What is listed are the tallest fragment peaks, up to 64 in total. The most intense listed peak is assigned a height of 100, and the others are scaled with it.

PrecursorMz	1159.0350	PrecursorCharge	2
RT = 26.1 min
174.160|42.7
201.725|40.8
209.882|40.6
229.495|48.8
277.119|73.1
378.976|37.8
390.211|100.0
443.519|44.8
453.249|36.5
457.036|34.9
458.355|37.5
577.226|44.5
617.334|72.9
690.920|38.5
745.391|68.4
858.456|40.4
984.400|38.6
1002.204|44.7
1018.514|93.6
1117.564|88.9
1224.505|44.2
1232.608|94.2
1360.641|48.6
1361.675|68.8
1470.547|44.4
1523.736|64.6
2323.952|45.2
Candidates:
* FESQGGSTYQDVC(cam)LQNIQSR	90%
Elemental formula: C96H149N29O36S | Calculated mass: 2316.0441 Da | Share of listed intensity explained: 48% | Bonds covered: 9 of 19 | Residues the ladder does not order: F1-E2, S3-T8, C13-L14, N16-I17, Q18-R20
Peak assignments:
| m/z | ion |
|---|---|
| 390.211 | y(3) |
| 1232.608 | y(10) |
| 1018.514 | y(8) |
| 1117.564 | y(9) |
| 277.119 | b(2) |
| 617.334 | y(5) |
| 745.391 | y(6) |
| 1523.736 | y(12) |
| 1360.641 | y(11) |

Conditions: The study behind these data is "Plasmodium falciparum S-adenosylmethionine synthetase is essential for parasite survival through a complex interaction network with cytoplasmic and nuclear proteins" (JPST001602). The sample: organism: Plasmodium falciparum; strain: NF54; extract: streptavidin pull-down of biotinylated proteins; method: nanoLC-MS/MS Orbitrap Exploris 480 DDA positive mode. The peptides come from proteins digested with trypsin. Fragmentation = HCD.